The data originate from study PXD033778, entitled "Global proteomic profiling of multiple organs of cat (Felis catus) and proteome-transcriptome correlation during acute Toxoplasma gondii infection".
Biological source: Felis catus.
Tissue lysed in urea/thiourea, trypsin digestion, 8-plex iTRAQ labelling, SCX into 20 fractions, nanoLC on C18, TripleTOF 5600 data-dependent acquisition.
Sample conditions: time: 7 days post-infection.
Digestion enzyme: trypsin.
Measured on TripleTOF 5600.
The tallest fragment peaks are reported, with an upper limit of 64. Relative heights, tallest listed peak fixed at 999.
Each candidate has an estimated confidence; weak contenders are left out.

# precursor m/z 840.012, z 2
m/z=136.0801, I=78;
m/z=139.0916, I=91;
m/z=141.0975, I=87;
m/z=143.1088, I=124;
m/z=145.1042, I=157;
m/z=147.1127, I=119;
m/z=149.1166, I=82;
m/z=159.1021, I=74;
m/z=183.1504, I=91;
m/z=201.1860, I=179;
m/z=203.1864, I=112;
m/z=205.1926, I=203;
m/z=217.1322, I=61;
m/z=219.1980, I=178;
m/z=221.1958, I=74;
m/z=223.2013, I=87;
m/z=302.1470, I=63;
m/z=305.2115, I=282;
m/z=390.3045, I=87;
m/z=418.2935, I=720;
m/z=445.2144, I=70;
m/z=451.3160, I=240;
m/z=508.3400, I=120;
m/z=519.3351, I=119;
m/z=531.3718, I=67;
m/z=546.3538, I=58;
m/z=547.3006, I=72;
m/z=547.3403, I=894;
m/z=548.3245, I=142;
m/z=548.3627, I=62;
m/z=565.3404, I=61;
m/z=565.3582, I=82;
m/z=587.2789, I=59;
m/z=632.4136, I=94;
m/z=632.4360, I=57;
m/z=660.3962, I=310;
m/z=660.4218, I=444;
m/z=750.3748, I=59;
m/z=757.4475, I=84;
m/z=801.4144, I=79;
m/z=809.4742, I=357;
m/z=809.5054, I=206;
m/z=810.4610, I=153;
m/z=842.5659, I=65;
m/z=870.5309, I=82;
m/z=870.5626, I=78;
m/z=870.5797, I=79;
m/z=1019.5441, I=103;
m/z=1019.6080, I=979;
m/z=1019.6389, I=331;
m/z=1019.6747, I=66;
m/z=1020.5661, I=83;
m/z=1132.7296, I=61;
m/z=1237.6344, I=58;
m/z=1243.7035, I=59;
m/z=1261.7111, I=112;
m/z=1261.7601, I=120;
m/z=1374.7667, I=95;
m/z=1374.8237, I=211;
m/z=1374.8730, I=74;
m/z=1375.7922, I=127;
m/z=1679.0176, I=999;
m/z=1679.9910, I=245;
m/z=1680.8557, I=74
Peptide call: [iTRAQ8plex]-IEIPLPFGGK[iTRAQ8plex] (99%)
Chemical formula: C66[13C]14H131N17[15N]2O19
Share of listed intensity explained: 44%
Bond coverage: 7 of 9
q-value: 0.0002
From protein: Vitellogenin domain-containing protein (APOB, A0ABI7X5H2)
Taxon: Felis catus
Precursor neutral mass: 1678.009 Da
Peak annotations:
internal-PFG: 302.1470
cleaved tag: 305.2115
a1: 390.3045
b1: 418.2935
y1: 451.3160
y2: 508.3400
a2: 519.3351
b2: 547.3403
y3-NH3: 548.3245
y3: 565.3582
a3: 632.4360
b3: 660.4218
y5: 809.4742
a5: 842.5659
b5: 870.5626
y7: 1019.6080
y9: 1261.7601